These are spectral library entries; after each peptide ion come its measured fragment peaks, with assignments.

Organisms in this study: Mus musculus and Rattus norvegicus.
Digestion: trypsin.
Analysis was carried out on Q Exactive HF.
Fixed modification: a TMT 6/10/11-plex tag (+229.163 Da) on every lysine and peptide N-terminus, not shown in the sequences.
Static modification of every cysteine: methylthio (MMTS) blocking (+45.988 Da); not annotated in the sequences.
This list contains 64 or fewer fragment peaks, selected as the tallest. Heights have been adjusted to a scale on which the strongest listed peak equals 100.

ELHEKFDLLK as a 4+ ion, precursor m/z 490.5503
* 110.071 = 79 "immonium H"
* 120.080 = 12 "immonium F"
* 136.075 = 3
* 173.149 = 3
* 175.118 = 4
* 176.159 = 3
* 186.152 = 5
* 188.159 = 7
* 230.169 = 100 "whole tag"
* 248.178 = 3
* 251.149 = 4 "int LH"
* 283.185 = 1
* 291.182 = 27
* 305.180 = 24 "b3^2"
* 313.241 = 4
* 330.268 = 2
* 331.216 = 24 "a1"
* 331.250 = 1
* 355.703 = 5
* 356.557 = 5
* 358.226 = 5
* 359.210 = 71 "b1"
* 365.888 = 17 "b5^3"
* 369.701 = 14 "b4^2"
* 376.273 = 67 "y1"
* 386.257 = 5
* 405.579 = 10
* 414.910 = 6 "b6^3"
* 444.299 = 14 "a2"
* 445.258 = 8
* 447.585 = 2
* 452.919 = 5
* 453.253 = 73 "b7^3"
* 453.555 = 2
* 472.294 = 51 "b2"
* 475.341 = 5
* 475.613 = 1
* 477.336 = 2
* 481.616 = 3
* 486.048 = 5 "parent-18^4"
* 486.298 = 5 "parent-17^4"
* 487.305 = 5 "int EK"
* 530.348 = 2
* 546.378 = 5
* 548.330 = 4 "b5^2"
* 558.343 = 9
* 581.357 = 4 "a3"
* 602.439 = 22 "y3"
* 602.695 = 3
* 606.378 = 2
* 609.354 = 12 "b3"
* 611.400 = 10 "y6^2"
* 620.356 = 8 "int KFD"
* 621.352 = 2
* 675.919 = 13 "y7^2"
* 679.375 = 16 "b7^2"
* 679.877 = 16 "b7^2 iso1"
* 685.403 = 1
* 717.466 = 12 "y4"
* 735.919 = 5 "b8^2"
* 749.398 = 9 "int EKFD"
* 755.420 = 4
* 809.468 = 3
* 864.537 = 6 "y5"
Conf.: very high, 99%

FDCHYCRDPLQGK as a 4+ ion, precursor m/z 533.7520
* 110.071 = 96 "immonium H"
* 112.086 = 5 "immonium R-17"
* 120.080 = 17 "immonium F"
* 136.075 = 28 "immonium Y"
* 173.149 = 3
* 175.118 = 8
* 176.158 = 3
* 183.148 = 9
* 186.152 = 7
* 188.159 = 8
* 210.110 = 3
* 230.169 = 82 "whole tag"
* 239.093 = 6
* 259.067 = 3 "int CH-28"
* 272.175 = 5
* 285.071 = 3
* 287.061 = 8 "int CH"
* 315.258 = 3
* 343.252 = 7
* 349.241 = 22 "a1"
* 375.664 = 12
* 376.273 = 41 "y1"
* 377.236 = 22 "b1"
* 389.662 = 9 "b4^2"
* 397.215 = 5
* 420.279 = 8
* 421.129 = 3 "int CRD"
* 433.294 = 59 "y2"
* 435.626 = 3
* 447.310 = 13
* 454.505 = 19 "b8^3"
* 473.326 = 3
* 475.345 = 5
* 476.346 = 6
* 477.294 = 3
* 486.857 = 12 "b9^3"
* 490.319 = 6
* 491.260 = 5
* 492.263 = 100 "b2"
* 512.208 = 7
* 515.219 = 8
* 544.326 = 16 "y3-17"
* 561.284 = 6
* 561.353 = 31 "y3"
* 584.193 = 12 "int YCRD"
* 588.425 = 3
* 596.309 = 19 "y8^2"
* 613.264 = 9 "a3"
* 641.258 = 43 "b3"
* 664.378 = 5
* 665.048 = 6
* 669.324 = 7 "y9-17^2"
* 673.244 = 7
* 674.435 = 3 "y4"
* 677.840 = 41 "y9^2"
* 681.253 = 9 "b8^2"
* 702.406 = 6
* 729.784 = 10 "b9^2"
* 766.332 = 3
* 771.489 = 12 "y5"
* 772.326 = 7
* 778.317 = 9 "b4"
* 786.322 = 7 "b10^2"
* 787.325 = 8
Conf.: very high, 99%

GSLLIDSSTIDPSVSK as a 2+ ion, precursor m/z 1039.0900
* 167.080 = 2 "int PS-18"
* 169.059 = 1
* 173.127 = 1 "int SL-28"
* 173.148 = 2
* 185.091 = 5 "int PS"
* 186.152 = 2
* 187.143 = 1
* 188.159 = 8
* 201.123 = 2 "int SL"
* 203.066 = 1 "int DS"
* 213.085 = 1 "int DP"
* 229.117 = 2 "int ID"
* 230.169 = 41 "whole tag"
* 240.096 = 1
* 259.195 = 5 "a1"
* 282.107 = 2
* 287.189 = 11 "b1"
* 312.153 = 1
* 344.211 = 2
* 346.226 = 19 "a2"
* 356.211 = 1 "b2-18"
* 373.217 = 2
* 374.221 = 37 "b2"
* 376.273 = 11 "y1"
* 459.310 = 27 "a3"
* 463.304 = 20 "y2"
* 469.296 = 2 "b3-18"
* 487.305 = 33 "b3"
* 562.371 = 4 "y3"
* 572.393 = 11 "a4"
* 600.388 = 31 "b4"
* 649.406 = 2 "y4"
* 713.473 = 17 "b5"
* 728.447 = 4 "y5-18"
* 745.454 = 5
* 746.456 = 100 "y5"
* 828.498 = 30 "b6"
* 855.515 = 2
* 861.482 = 9 "y6"
* 915.526 = 4 "b7"
* 974.570 = 2 "y7"
* 1002.559 = 5 "b8"
* 1030.083 = 12 "parent-18^2"
* 1075.615 = 5 "y8"
* 1103.611 = 5 "b9"
* 1162.644 = 5 "y9"
* 1198.669 = 2 "b10-18"
* 1216.696 = 6 "b10"
* 1249.677 = 14 "y10"
* 1262.757 = 2
* 1331.719 = 54 "b11"
* 1364.702 = 8 "y11"
* 1477.781 = 5 "y12"
* 1590.857 = 2 "y13"
* 1919.048 = 2
* 1920.045 = 6
* 1922.048 = 2
* 1923.062 = 4
Conf.: very high, 99%

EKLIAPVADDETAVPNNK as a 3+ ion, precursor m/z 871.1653
* 169.133 = 6 "int PV-28"
* 176.159 = 3
* 186.152 = 4
* 188.159 = 4
* 197.127 = 3 "int PV"
* 213.085 = 3
* 230.169 = 56 "whole tag"
* 231.060 = 4 "int DD"
* 315.257 = 2
* 330.269 = 3
* 331.216 = 3 "a1"
* 344.739 = 7
* 351.209 = 12 "y4^2"
* 358.736 = 10 "b2^2"
* 359.210 = 9 "b1"
* 376.272 = 9 "y1"
* 400.742 = 4 "y5^2"
* 401.281 = 15
* 415.278 = 13 "b3^2"
* 457.823 = 9
* 471.820 = 17 "b4^2"
* 490.316 = 8 "y2"
* 493.343 = 2
* 507.339 = 18 "b5^2"
* 555.867 = 4 "b6^2"
* 562.348 = 3
* 571.362 = 3
* 604.359 = 8 "y3"
* 605.401 = 11 "b7^2"
* 640.918 = 7 "b8^2"
* 672.425 = 3
* 684.386 = 3 "y4-17"
* 686.389 = 4
* 688.473 = 5 "a2"
* 698.429 = 15 "b9^2"
* 700.407 = 4
* 701.410 = 100 "y4"
* 716.467 = 11 "b2"
* 755.944 = 11 "b10^2"
* 756.515 = 2
* 800.477 = 8 "y5"
* 801.554 = 6 "a3"
* 806.968 = 3
* 820.463 = 13 "b11^2"
* 829.551 = 11 "b3"
* 838.963 = 25
* 848.982 = 2
* 856.995 = 2
* 861.983 = 9 "b12-18^2"
* 865.820 = 3
* 866.168 = 3
* 884.496 = 2
* 893.010 = 3
* 897.503 = 11 "b13-18^2"
* 906.506 = 18 "b13^2"
* 914.636 = 3 "a4"
* 942.632 = 11 "b4"
* 947.533 = 3 "b14-17^2"
* 956.040 = 16 "b14^2"
* 1013.671 = 15 "b5"
* 1216.630 = 3 "y9"
* 1280.831 = 2 "b8"
* 1402.705 = 3 "y11"
* 1911.083 = 3 "b14"
Conf.: very high, 99%